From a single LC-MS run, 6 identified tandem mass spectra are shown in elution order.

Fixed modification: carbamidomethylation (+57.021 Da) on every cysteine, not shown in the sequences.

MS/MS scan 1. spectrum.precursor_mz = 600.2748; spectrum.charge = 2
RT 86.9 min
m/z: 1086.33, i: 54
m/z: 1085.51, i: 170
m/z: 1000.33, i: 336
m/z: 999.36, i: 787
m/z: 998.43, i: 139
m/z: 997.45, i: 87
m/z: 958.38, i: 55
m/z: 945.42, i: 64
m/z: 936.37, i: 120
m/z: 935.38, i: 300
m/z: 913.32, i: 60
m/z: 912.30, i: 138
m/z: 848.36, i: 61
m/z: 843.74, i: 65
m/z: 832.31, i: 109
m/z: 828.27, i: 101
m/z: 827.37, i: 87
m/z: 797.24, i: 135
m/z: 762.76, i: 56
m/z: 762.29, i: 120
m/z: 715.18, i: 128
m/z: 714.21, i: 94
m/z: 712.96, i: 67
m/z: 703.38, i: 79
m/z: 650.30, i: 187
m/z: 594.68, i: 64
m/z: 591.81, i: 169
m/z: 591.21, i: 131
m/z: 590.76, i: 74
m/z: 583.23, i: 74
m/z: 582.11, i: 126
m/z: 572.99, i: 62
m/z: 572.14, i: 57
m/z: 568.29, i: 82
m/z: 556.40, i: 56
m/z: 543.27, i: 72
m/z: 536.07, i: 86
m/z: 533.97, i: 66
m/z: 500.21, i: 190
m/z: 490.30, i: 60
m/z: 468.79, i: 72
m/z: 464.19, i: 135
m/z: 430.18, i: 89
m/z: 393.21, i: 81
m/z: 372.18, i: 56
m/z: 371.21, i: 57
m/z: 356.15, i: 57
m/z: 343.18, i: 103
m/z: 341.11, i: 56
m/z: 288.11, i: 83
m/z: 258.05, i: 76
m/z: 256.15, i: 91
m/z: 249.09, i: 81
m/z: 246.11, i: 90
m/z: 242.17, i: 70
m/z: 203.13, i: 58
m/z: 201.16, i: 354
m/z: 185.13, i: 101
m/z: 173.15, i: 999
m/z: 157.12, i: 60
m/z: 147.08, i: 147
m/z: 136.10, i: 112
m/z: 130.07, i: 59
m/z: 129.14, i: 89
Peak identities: 147.08 [y1 +K], 246.11 [y2 +V], 393.21 [y3 +M[Oxidation]], 464.19 [y4 +A], 650.30 [y5 +W], 797.24 [y6 +M[Oxidation]], 912.30 [y7 +D], 999.36 [y8 +S], 500.21 [y8 2+], 201.16 [b2 +SI], 288.11 [b3 +S], 129.14 [y1-H2O], 173.15 [a2], 591.21 [prec-H2O 2+], 913.32 [y7 iso1], 1000.33 [y8 iso1]
Sequence: SISDM[Oxidation]WAM[Oxidation]VK (99%)

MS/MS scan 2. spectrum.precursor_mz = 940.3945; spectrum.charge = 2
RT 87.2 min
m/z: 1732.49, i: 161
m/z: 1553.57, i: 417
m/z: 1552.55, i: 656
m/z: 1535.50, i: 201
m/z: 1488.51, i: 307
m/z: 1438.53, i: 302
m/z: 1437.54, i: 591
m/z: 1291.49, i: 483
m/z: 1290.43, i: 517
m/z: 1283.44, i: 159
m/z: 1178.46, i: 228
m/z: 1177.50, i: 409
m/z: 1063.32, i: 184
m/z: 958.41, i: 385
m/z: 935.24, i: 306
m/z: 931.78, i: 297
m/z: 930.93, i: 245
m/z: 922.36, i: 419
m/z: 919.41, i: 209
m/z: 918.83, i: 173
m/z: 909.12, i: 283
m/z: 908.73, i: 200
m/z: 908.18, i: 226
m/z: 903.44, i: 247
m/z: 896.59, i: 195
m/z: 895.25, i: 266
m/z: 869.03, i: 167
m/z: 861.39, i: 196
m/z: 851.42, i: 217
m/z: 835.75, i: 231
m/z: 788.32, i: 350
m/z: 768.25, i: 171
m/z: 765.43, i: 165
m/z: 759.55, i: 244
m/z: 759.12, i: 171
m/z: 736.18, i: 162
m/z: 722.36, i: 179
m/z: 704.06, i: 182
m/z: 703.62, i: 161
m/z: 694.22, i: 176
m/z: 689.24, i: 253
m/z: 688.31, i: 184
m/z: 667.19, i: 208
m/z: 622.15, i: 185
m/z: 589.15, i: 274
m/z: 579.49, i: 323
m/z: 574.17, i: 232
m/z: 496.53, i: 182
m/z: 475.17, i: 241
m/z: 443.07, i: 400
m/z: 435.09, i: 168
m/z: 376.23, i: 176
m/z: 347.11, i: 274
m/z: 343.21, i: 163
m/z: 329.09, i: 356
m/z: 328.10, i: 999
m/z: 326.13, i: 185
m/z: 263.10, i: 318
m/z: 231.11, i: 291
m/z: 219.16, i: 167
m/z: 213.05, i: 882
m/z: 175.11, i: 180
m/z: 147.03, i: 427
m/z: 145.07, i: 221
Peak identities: 231.11 [y2 +DP], 328.10 [y3 +P], 443.07 [y4 +D], 475.17 [b4], 574.17 [b5 +V], 689.24 [b6 +D], 788.32 [b7 +V], 935.24 [b8 +M[Oxidation]], 1063.32 [b9 +Q], 1177.50 [b10 +N], 589.15 [b10 2+], 1290.43 [b11 +I], 1437.54 [b12 +M[Oxidation]], 1552.55 [b13 +D], 1535.50 [b13-NH3], 1178.46 [b10 iso1], 1291.49 [b11 iso1], 1438.53 [b12 iso1], 1553.57 [b13 iso1]
Sequence: SYSHVDVM[Oxidation]QNIM[Oxidation]DPDP (99%)

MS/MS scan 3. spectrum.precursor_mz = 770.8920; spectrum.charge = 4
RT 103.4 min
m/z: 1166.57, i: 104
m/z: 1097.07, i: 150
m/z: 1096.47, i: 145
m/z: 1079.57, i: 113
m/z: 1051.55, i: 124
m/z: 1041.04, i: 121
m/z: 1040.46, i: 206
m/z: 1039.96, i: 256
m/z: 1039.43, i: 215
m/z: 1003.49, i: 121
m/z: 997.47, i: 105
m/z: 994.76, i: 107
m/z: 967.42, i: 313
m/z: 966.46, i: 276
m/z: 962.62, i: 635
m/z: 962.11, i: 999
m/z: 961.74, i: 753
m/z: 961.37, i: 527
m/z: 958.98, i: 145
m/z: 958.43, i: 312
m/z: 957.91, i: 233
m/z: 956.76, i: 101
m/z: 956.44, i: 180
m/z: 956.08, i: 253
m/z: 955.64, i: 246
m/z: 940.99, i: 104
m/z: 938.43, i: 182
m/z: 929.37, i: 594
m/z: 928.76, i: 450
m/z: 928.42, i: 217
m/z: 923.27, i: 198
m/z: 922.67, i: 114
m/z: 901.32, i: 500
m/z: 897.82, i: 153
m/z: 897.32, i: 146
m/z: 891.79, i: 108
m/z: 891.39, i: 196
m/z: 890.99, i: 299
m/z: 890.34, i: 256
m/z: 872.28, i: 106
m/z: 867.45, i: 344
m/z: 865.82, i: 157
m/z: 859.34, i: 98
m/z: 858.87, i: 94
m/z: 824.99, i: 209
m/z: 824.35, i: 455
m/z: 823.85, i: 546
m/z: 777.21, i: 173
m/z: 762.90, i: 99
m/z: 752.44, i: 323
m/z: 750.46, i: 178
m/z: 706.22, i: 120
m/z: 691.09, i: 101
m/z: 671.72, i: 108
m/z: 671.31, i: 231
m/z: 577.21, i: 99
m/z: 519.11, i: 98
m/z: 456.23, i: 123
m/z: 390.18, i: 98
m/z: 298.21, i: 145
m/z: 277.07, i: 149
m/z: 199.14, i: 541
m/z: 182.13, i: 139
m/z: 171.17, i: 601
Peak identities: 182.13 [y1 +Y], 706.22 [y6], 777.21 [y7 +A], 890.34 [y8 +L], 1003.49 [y9 +I], 1166.57 [y10 +Y], 929.37 [y17 2+], 890.99 [y24 3+], 961.74 [y26 3+ +VL], 994.76 [y27 3+ +V], 199.14 [b2 +VV], 298.21 [b3 +V], 901.32 [b17 2+], 958.43 [b18 2+ +L], 1039.96 [b19 2+ +Y], 1096.47 [b20 2+ +I], 938.43 [b26 3+], 967.42 [b27 3+ +S], 171.17 [a2]
Sequence: VVVLESRPTENPAAHSNLYILAGHENSY (90%)

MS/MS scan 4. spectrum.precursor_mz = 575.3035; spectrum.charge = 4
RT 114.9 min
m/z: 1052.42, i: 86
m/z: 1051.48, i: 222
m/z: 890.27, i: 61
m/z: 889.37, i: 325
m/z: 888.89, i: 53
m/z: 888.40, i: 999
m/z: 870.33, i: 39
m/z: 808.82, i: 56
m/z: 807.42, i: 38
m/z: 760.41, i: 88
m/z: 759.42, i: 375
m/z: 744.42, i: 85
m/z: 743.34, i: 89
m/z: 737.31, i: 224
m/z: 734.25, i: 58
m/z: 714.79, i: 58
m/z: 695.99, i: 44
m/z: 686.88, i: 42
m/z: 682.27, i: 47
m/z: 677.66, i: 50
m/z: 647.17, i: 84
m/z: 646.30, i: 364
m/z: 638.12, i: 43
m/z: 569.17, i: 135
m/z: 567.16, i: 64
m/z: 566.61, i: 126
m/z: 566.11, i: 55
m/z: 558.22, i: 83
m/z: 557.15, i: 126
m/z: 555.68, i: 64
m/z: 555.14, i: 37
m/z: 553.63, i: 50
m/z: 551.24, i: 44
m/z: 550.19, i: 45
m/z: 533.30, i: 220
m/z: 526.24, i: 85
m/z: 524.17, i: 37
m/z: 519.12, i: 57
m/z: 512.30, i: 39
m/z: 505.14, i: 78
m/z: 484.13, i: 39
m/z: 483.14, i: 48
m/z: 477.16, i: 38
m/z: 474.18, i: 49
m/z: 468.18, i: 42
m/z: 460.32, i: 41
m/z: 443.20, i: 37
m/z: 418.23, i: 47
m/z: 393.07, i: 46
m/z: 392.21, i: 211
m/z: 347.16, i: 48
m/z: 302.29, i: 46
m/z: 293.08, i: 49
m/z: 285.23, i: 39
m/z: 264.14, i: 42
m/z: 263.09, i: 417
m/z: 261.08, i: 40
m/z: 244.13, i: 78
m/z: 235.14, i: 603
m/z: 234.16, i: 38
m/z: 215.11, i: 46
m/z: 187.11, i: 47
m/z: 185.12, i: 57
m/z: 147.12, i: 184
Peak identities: 147.12 [y1 +K], 261.08 [y2 +N], 686.88 [y11 2+], 808.82 [y13 2+ +ED], 468.18 [b4], 569.17 [b5 +T], 682.27 [b6 +L], 759.42 [b13-H2O 2+]
Sequence: RDPVTLEDVYPIHM[Oxidation]ILENK (95%)

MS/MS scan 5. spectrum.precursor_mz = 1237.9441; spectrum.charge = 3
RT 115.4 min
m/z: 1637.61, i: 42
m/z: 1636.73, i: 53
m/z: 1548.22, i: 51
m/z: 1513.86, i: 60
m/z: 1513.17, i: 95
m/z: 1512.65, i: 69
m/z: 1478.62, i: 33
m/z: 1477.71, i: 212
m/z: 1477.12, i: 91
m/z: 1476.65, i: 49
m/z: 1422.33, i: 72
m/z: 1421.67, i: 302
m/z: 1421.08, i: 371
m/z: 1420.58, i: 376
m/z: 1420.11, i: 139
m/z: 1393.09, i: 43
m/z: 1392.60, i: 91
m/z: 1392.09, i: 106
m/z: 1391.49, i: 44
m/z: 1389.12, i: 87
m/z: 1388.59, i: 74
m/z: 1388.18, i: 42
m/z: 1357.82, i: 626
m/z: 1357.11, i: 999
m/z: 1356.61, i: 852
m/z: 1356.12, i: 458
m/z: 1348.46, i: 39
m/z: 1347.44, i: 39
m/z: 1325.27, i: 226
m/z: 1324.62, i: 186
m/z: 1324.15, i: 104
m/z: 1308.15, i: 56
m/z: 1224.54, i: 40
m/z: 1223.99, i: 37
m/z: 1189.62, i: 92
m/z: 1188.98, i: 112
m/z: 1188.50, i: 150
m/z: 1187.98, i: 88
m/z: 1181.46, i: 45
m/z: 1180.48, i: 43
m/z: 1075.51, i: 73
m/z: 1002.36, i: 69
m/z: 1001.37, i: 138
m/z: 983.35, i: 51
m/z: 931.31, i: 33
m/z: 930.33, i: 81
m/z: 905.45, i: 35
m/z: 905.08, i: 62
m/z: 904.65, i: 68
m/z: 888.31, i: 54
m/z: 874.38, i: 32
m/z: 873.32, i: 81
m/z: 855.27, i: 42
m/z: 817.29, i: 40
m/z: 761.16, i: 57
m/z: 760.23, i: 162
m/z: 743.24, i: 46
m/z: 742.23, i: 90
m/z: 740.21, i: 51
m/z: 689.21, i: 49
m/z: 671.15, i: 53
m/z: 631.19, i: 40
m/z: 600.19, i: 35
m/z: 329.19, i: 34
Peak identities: 329.19 [y3 +GPR], 740.21 [y8], 1180.48 [y12], 1636.73 [y16], 1188.50 [y23 2+], 1356.61 [y27 2+], 904.65 [y27 3+], 1392.09 [y28 2+ +A], 1420.58 [y29 2+ +G], 1477.12 [y30 2+ +I], 689.21 [b6], 760.23 [b7 +A], 873.32 [b8 +I], 930.33 [b9 +G], 1001.37 [b10 +A], 1422.33 [b28 2+], 1188.98 [y36-H2O 3+], 600.19 [b5-H2O], 671.15 [b6-H2O], 742.23 [b7-H2O], 855.27 [b8-H2O], 983.35 [b10-H2O], 1477.71 [b29-H2O 2+], 743.24 [b7-H2O iso1], 761.16 [b7 iso1], 874.38 [b8 iso1], 931.31 [b9 iso1], 1002.36 [b10 iso1], 1637.61 [y16 iso1]
Sequence: EEETEAAIGAPPAAPEGPETKPVLM[Oxidation]PLTEGPGAEGPR (90%)

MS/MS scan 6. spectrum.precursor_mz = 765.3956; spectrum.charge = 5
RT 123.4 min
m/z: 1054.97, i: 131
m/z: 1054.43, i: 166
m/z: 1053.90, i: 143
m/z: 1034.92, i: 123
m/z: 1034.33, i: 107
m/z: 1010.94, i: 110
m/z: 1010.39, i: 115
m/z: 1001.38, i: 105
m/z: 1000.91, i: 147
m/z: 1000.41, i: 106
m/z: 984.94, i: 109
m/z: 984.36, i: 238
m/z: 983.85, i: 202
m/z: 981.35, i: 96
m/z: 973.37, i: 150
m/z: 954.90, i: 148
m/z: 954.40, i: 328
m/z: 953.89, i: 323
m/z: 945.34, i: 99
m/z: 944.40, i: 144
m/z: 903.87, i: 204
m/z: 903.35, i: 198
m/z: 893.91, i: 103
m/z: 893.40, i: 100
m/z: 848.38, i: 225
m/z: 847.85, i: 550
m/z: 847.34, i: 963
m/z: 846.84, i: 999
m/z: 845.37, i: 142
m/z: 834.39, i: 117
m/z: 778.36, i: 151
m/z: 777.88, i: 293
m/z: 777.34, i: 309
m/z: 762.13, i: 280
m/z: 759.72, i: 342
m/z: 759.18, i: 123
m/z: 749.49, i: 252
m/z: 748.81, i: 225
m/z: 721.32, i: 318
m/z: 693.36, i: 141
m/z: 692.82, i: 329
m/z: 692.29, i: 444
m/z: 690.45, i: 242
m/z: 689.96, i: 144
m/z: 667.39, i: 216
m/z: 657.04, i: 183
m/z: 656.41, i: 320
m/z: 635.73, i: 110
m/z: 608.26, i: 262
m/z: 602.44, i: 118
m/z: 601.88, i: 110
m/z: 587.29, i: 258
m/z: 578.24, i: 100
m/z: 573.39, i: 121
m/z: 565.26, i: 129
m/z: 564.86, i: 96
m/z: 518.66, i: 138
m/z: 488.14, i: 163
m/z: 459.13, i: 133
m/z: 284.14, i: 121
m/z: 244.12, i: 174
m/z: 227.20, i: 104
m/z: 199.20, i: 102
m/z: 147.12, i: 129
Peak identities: 147.12 [y1 +K], 690.45 [y11 2+], 846.84 [y14 2+ +PSE], 953.89 [y16 2+ +TI], 1010.39 [y17 2+ +L], 1054.43 [y18 2+ +S], 692.29 [b6], 973.37 [b9 +PLA], 587.29 [b11 2+ +SL], 692.82 [b13 2+ +PL], 777.34 [b15 2+ +LG], 762.13 [prec-H2O 5+]
Sequence: SHQDSHPLASLPLLGYSLTIPSESENIHKDYVFK (90%)

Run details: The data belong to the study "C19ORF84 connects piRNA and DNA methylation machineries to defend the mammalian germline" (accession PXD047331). Sample organism: Mus musculus. The study examines how the piRNA pathway directs DNA methylation of young transposons in the male mouse germline, identifying C19ORF84 as a partner of SPOCD1 that links it to the de novo methylation machinery. Immunoprecipitation-mass spectrometry of tagged germline proteins was used to define interactors; this run is an HA-tagged DNMT3L pull-down. The proteins underwent trypsin digestion. Fragmentation was carried out by HCD, with Orbitrap Fusion Lumos as the instrument. MS2 resolution: low (0.5 m/z tolerance).